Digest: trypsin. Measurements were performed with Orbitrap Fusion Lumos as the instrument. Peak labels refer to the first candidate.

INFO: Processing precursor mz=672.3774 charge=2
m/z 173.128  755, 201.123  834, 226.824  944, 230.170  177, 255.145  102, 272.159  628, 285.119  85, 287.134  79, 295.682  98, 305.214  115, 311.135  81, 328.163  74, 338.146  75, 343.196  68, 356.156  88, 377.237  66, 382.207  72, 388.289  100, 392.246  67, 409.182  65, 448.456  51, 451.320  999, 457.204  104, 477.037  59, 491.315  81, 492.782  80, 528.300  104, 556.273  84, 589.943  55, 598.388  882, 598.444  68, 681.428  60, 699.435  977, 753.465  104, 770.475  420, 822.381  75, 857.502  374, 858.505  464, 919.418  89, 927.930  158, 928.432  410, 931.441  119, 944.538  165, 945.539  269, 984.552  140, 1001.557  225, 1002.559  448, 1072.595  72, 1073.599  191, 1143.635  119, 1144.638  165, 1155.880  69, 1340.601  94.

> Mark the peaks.
451.320 y1
699.435 y3
598.388 y2
201.123 b2
173.128 a2
272.159 b3
770.475 y4
857.502 y5
1001.557 y7
944.538 y6
1144.638 y9 iso1
1143.635 y9
305.214 whole tag
556.273 b7-18
287.134 AAGS internal
382.207 b5-18
1072.595 y8
343.196 b4
681.428 y3-18

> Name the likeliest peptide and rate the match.
TVAAGSSATFK[TMTpro], 0.99

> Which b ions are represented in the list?
b2, b3 and b4.

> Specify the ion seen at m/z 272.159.
Peak at m/z 272.159, assigned b3: the first 3 residues (TVA), charge 1+.